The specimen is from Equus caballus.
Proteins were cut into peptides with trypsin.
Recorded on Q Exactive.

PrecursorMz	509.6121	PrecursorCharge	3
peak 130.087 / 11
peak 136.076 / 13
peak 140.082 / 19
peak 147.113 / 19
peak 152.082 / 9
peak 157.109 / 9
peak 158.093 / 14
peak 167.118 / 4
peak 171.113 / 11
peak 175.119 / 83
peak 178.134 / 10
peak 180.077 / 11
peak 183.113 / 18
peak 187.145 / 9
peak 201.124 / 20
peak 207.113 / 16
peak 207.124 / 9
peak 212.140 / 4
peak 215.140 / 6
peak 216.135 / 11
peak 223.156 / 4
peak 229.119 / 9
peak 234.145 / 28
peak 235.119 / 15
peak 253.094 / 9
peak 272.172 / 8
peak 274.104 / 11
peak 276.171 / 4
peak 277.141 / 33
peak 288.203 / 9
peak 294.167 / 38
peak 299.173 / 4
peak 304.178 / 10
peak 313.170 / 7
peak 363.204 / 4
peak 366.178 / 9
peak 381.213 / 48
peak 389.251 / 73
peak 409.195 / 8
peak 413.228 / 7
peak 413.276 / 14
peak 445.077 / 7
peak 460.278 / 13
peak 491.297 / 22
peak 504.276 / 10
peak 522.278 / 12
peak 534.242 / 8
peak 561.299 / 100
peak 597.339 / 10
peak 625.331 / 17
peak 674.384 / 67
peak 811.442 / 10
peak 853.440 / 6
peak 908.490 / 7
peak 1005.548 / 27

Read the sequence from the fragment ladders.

At charge 3+, a precursor m/z of 509.6121 gives a neutral mass of 1525.814 Da.

The y ions, taken from the C-terminus, build up from water plus a proton (19.018):
y1 175.119: +156.101 = R
y2 288.203: +113.084 = L/I
y3 389.251: +101.048 = T
y4 504.276: +115.025 = D
y5 561.299: +57.023 = G
y6 674.384: +113.085 = L/I
y7 811.442: +137.058 = H
y8 908.490: +97.048 = P
y9 1005.548: +97.058 = P
Delta (MH+ - last y): 521.27 = residues left unassigned

b series (read from the N-terminus; start 1.007, a proton):
b2 229.119: +228.112 = maybe D + L/I, or E + V, or M + P; order not shown
b3 366.178: +137.059 = H
b4 522.278: +156.100 = R
b 853.440: +331.162 = residues left unassigned

Combined: [228.112 Da]HRPPHLGDTLR. These steps give only the mass of each gap. Read L as L or I.

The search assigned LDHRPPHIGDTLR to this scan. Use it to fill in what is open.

228.112: LD, 228.111 by calculation
Peptide mass: 1525.811 Da (calculated).

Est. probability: 99%
Ion assignments:
ion	m/z
y1-H2O	157.109
y1-NH3	158.093
internal IG	171.113
y1	175.119
internal TL-CO	187.145
a2	201.124
internal PH-CO	207.124
internal TL	215.140
b2	229.119
internal PH	235.119
internal DH	253.094
internal GDT	274.104
y2	288.203
internal HR	294.167
b3	366.178
y3	389.251
internal DHR	409.195
y4	504.276
b4	522.278
y5	561.299
y6	674.384
y7	811.442
b7	853.440
y8	908.490
y9	1005.548